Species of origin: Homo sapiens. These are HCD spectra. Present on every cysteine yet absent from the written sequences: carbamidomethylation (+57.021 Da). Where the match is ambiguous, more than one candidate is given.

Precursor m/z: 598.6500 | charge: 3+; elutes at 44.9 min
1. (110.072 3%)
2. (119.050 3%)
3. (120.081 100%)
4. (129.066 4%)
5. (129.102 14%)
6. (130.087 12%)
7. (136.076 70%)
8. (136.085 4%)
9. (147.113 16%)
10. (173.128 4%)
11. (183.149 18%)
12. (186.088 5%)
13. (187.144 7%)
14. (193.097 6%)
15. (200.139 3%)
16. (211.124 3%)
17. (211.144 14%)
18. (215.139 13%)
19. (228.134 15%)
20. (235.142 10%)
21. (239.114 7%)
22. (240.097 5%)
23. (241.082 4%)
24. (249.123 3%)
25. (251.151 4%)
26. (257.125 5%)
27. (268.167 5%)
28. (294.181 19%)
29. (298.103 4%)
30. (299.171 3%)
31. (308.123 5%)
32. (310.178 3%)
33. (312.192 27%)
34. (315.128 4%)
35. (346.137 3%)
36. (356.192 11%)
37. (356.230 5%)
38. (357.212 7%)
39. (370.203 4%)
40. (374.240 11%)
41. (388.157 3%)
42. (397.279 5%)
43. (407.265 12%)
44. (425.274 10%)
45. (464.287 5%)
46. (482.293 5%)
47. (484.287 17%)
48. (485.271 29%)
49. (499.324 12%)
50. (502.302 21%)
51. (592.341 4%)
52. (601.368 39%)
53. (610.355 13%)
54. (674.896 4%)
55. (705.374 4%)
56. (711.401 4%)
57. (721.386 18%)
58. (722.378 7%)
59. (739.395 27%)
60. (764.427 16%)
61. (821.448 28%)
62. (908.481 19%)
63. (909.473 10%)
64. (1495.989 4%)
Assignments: 147.113 (y1 +K) | 374.240 (y3 +QV) | 502.302 (y4 +Q) | 601.368 (y5 +V) | 764.427 (y6 +Y) | 821.448 (y7 +G) | 908.481 (y8 +S) | 211.144 (b2 +PL) | 312.192 (b3 +T) | 425.274 (b4 +L) | 482.293 (b5 +G) | 610.355 (b6 +Q) | 739.395 (b7 +E) | 129.102 (y1-H2O) | 130.087 (y1-NH3) | 356.230 (y3-H2O) | 357.212 (y3-NH3) | 484.287 (y4-H2O) | 485.271 (y4-NH3) | 294.181 (b3-H2O) | 407.265 (b4-H2O) | 464.287 (b5-H2O) | 592.341 (b6-H2O) | 721.386 (b7-H2O) | 722.378 (b7-NH3) | 183.149 (a2) | 397.279 (a4) | 711.401 (a7) | 186.088 (GQ internal) | 187.144 (LT-CO internal) | 200.139 (VQ-CO internal) | 215.139 (LT internal) | 228.134 (VQ internal) | 257.125 (QQ internal) | 299.171 (LGQ internal) | 308.123 (SGY internal) | 315.128 (GQE internal) | 356.192 (VQQ internal) | 120.081 (F immonium) | 136.076 (Y immonium)
Proposed peptide: PLTLGQEFSGYVQQVK
Posterior probability: 0.99
Modifications: none
Theoretical neutral mass: 1792.9359 Da
Matched intensity: 85%
Bond coverage: 13 of 15
From protein: Fumarate hydratase, mitochondrial (FH, P07954)
Precursor neutral mass: 1792.928 Da